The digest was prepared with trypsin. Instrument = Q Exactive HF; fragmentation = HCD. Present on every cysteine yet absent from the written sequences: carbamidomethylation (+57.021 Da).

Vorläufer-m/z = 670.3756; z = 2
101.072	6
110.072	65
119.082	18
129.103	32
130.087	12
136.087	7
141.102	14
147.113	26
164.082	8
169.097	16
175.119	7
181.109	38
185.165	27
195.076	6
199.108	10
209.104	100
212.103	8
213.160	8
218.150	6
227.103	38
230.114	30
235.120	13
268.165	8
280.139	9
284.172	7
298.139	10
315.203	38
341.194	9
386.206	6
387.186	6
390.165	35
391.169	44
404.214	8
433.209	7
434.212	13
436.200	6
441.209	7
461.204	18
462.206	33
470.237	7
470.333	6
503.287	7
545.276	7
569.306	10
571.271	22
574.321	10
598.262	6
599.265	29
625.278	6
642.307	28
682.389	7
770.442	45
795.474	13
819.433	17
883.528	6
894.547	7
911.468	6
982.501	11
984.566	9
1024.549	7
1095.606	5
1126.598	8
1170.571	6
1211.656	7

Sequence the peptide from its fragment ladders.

The neutral mass calculated from the precursor m/z 670.3756 and charge 2+ is 1338.737 Da.

y ions read from the C-terminal end; the starting point is water plus a proton (19.018):
y1 147.113: +128.095 = K
y2 284.172: +137.059 = H
y3 341.194: +57.022 = G
y4 470.237: +129.043 = E
y5 569.306: +99.069 = V
y6 682.389: +113.083 = L/I
y7 795.474: +113.085 = L/I
y8 894.547: +99.073 = V
y 1211.656: +317.109 = a gap that may be M + W (this step gives no order)
Between the last y ion and the whole peptide (MH+): 128.09 = K

What the steps support is K[317.109]VLLVEGHK; they leave the rest open. L is written for L/I.

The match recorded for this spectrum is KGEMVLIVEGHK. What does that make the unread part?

- GEM: calculated 317.105, observed 317.109
Peptide mass: 1338.733 Da (calculated).

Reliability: secure
Interpreted peaks:
y1 147.113
y2 284.172
y3 341.194
y4 470.237
y5 569.306
y6 682.389
y7 795.474
y8 894.547
y11 1211.656
b5 545.276
y1-H2O 129.103
y1-NH3 130.087
b2-NH3 169.097
b3-NH3 298.139
imm. H 110.072